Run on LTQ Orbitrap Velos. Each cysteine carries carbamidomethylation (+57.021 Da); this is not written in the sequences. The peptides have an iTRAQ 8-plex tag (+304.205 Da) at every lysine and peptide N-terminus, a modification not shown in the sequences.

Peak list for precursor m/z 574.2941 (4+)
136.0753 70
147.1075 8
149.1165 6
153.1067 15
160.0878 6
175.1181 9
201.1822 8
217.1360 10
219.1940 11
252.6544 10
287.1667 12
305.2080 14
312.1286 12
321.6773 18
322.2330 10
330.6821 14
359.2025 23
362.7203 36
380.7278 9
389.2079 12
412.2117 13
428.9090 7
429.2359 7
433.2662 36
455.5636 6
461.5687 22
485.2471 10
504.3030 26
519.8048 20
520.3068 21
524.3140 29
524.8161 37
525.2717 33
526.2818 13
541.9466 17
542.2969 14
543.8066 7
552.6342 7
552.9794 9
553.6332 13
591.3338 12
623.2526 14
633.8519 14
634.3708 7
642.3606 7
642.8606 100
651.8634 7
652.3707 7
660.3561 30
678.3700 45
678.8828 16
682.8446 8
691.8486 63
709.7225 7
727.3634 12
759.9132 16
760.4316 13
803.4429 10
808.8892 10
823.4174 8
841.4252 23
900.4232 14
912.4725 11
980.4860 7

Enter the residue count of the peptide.
15 residues long.

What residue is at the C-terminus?
Arginine, i.e. R.

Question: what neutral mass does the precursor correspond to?
From (m/z − 1.00728) × 4 we get 2293.147 Da.

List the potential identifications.
QASSYAPTKEPS[Phospho]PSR [probable]

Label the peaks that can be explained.
| m/z | ion |
|---|---|
| 642.8606 | y9-H3PO4++ |
| 136.0753 | imm. Y |
| 691.8486 | y9++ |
| 678.3700 | b4 |
| 433.2662 | b1 |
| 525.2717 | y5-H3PO4 |
| 660.3561 | b4-H2O |
| 504.3030 | b2 |
| 359.2025 | y3 |
| 841.4252 | b5 |
| 461.5687 | y9+++ |
| 759.9132 | y11-H3PO4++ |
| 623.2526 | y5 |
| 305.2080 | tag ion |
| 526.2818 | y5-H3PO4 iso1 |
| 312.1286 | y5++ |
| 591.3338 | b3 |
| 727.3634 | y10++ |
| 912.4725 | b6 |
| 485.2471 | y10+++ |
| 808.8892 | y11++ |
| 803.4429 | y12-H3PO4++ |
| 175.1181 | y1 |
| 682.8446 | y9-H2O++ |
| 823.4174 | b5-H2O |
| 543.8066 | y7-H3PO4++ |